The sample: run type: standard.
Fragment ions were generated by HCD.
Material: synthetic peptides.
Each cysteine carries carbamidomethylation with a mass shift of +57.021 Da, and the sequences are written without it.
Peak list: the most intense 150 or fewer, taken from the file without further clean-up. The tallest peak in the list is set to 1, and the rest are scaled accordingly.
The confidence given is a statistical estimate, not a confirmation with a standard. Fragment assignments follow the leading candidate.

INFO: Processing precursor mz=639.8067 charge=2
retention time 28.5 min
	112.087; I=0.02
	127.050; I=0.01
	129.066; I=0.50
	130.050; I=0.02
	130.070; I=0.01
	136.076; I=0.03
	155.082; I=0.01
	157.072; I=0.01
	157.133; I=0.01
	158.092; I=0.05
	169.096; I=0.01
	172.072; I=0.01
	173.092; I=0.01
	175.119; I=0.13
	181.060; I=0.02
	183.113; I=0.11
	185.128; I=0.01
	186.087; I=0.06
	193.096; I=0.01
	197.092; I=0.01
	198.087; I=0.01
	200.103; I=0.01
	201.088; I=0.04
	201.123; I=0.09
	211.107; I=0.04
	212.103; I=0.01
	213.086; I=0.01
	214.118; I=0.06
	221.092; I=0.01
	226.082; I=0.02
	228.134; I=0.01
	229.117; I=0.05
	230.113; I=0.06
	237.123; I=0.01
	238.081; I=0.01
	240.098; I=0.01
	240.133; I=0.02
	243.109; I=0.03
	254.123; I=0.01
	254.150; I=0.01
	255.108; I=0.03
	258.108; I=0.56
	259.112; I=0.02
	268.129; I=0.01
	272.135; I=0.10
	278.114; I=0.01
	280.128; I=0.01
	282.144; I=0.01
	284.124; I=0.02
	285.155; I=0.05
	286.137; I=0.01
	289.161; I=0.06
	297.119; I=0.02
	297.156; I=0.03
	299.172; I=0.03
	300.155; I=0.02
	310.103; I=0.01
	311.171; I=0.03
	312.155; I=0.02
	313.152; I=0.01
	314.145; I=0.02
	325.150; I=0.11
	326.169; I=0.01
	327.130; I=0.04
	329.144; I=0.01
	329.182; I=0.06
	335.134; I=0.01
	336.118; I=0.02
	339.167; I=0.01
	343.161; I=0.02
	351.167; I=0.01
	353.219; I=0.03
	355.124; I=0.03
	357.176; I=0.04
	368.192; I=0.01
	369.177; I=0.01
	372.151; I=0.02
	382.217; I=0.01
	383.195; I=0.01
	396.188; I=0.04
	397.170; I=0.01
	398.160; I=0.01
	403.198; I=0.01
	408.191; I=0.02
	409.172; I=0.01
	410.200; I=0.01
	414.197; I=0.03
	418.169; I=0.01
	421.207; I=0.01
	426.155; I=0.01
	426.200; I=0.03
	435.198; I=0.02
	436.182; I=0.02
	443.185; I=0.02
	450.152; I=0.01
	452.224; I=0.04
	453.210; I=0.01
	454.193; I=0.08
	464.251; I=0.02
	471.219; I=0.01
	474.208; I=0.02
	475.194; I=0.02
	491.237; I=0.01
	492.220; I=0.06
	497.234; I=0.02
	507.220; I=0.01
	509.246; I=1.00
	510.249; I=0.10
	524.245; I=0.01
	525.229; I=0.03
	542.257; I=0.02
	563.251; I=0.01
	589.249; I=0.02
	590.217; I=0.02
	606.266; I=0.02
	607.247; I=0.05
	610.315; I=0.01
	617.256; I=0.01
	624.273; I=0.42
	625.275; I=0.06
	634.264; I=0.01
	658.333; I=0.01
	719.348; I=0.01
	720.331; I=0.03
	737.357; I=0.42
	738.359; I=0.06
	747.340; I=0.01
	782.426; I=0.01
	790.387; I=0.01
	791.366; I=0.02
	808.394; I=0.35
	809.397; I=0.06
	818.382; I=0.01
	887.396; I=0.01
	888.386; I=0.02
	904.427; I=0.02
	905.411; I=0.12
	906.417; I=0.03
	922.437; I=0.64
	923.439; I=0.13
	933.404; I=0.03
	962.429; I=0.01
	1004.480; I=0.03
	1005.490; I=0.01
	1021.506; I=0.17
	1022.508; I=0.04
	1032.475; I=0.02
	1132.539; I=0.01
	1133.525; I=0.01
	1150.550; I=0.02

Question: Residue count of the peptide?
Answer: A total of 12 residues.

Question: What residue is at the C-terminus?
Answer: Residue: arginine (R).

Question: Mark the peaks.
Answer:
175.119: y1 +R
289.161: y2 +N
452.224: y3 +Y
509.246: y4 +G
624.273: y5 +D
737.357: y6 +L
808.394: y7 +A
922.437: y8 +N
1021.506: y9 +V
1150.550: y10 +E
129.066: b2 +GA
258.108: b3 +E
357.176: b4 +V
471.219: b5 +N
542.257: b6 +A
158.092: y1-NH3
272.135: y2-NH3
435.198: y3-NH3
491.237: y4-H2O
492.220: y4-NH3
606.266: y5-H2O
607.247: y5-NH3
719.348: y6-H2O
720.331: y6-NH3
790.387: y7-H2O
791.366: y7-NH3
396.188: y7-NH3++
904.427: y8-H2O
905.411: y8-NH3
1004.480: y9-NH3
1132.539: y10-H2O
1133.525: y10-NH3
240.098: b3-H2O
339.167: b4-H2O
453.210: b5-H2O
454.193: b5-NH3
524.245: b6-H2O
525.229: b6-NH3
230.113: a3
329.182: a4
157.133: internal-AL-CO
173.092: internal-AE-CO
185.128: internal-AL
186.087: internal-NA
193.096: internal-GY-CO
201.088: internal-AE
201.123: internal-EV-CO
211.107: internal-EV-H2O
214.118: internal-VN
221.092: internal-GY
229.117: internal-EV
278.114: internal-YN
282.144: internal-AEV-H2O
285.155: internal-VNA
286.137: internal-LDG
299.172: internal-NAL
300.155: internal-AEV
325.150: internal-EVN-H2O
335.134: internal-GYN
336.118: internal-DGY
343.161: internal-EVN
414.197: internal-AEVN
112.087: imm R-NH3
136.076: imm Y
130.070: b2 iso1
259.112: b3 iso1
510.249: y4 iso1
625.275: y5 iso1
738.359: y6 iso1
809.397: y7 iso1
906.417: y8-NH3 iso1
923.439: y8 iso1
1005.490: y9-NH3 iso1
1022.508: y9 iso1

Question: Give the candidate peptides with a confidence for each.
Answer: GAEVNALDGYNR [99%]

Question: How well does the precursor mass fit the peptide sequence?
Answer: Compared with the calculated m/z (639.8073), the error amounts to -0.9 ppm.

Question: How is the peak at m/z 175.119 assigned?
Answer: That peak, m/z 175.119, is y1: the last residue (R), charge 1+.